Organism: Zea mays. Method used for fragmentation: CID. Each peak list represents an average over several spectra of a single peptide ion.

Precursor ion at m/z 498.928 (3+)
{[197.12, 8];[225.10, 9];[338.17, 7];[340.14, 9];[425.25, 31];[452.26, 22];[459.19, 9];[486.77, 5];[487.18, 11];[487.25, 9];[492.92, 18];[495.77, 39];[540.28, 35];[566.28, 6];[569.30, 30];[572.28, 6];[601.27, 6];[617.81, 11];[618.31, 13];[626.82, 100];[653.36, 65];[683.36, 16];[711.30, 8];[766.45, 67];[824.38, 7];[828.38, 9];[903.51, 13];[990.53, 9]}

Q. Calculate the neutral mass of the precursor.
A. 1493.762 Da, the result of (m/z minus 1.00728) times 3.

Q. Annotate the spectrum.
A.
- y3 +HLR, 425.25
- y4 +D, 540.28
- y5 +L, 653.36
- y6 +L, 766.45
- y7 +H, 903.51
- y7++, 452.26
- y8 +S, 990.53
- y8++, 495.77
- y9++ +F, 569.30
- y10++ +D, 626.82
- y11++ +L, 683.36
- y8-H2O++, 486.77
- y8-NH3++, 487.25
- y10-H2O++, 617.81
- y10-NH3++, 618.31
- b3-H2O, 340.14
- b6-H2O, 711.30
- b7-H2O, 824.38
- prec-H2O+++, 492.92
- internal SH, 225.10
- internal SHL, 338.17
- internal DFSH, 487.18

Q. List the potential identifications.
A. {"ELDFSHLLDHLR": "99%"}

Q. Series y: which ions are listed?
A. y3, y4, y5, y6, y7, y8, y9, y10 and y11.

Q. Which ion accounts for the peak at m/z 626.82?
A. The peak at m/z 626.82 comes from y10++, that is, the last 10 residues (DFSHLLDHLR), charge 2+.

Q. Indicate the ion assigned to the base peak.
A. Peak m/z 626.82 -> y10++: the last 10 residues (DFSHLLDHLR), charge 2+.